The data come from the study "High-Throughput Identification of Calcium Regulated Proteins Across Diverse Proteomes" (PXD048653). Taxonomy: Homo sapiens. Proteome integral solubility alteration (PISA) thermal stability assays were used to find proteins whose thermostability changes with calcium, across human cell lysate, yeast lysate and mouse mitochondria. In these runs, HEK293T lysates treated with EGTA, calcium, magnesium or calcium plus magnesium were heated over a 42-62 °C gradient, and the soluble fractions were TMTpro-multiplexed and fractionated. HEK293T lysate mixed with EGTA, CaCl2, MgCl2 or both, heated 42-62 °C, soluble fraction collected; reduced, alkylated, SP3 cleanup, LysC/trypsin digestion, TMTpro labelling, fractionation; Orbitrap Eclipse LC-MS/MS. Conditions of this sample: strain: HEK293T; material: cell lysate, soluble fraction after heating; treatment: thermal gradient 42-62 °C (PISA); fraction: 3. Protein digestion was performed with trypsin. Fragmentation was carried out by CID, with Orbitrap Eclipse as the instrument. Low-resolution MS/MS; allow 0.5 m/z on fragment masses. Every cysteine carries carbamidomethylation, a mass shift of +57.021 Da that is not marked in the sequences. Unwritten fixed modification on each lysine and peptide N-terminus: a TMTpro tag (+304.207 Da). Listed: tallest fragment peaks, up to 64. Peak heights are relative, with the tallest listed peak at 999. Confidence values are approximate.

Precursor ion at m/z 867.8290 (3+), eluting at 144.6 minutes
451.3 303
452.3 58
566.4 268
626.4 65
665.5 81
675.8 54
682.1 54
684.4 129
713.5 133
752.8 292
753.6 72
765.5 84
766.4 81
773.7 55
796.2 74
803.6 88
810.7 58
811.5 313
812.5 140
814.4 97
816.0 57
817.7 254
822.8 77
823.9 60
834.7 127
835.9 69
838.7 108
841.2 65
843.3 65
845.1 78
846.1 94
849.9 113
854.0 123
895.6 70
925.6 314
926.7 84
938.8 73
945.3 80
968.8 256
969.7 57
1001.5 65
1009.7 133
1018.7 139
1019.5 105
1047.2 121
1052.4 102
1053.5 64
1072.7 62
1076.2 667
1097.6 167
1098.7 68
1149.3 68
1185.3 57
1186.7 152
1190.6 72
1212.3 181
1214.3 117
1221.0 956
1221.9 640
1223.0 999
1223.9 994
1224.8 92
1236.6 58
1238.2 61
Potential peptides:
1. GFGFVLFKESESVDK (0.99)
Mods: only the fixed ones; Monoisotopic mass: 2600.4672 Da; Explained intensity: 28%; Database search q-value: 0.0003; From protein: Heterogeneous nuclear ribonucleoprotein D0 (HNRNPD, Q14103); Position in protein: 139-153; Measured neutral mass: 2600.465 Da
Assigned peaks: [(1076.2, "b14²⁺"), (925.6, "b6 or b11²⁺"), (451.3, "y1"), (566.4, "y2 or b3"), (817.7, "b9²⁺"), (1097.6, "y7"), (1018.7, "y12²⁺ or b13²⁺"), (713.5, "b4"), (1009.7, "b13-H2O²⁺ or y12-H2O²⁺"), (1047.2, "y13²⁺"), (765.5, "y8²⁺"), (665.5, "y3"), (945.3, "y11²⁺"), (895.6, "y10²⁺"), (1098.7, "y7 13C"), (1072.7, "b7"), (452.3, "y1 13C")]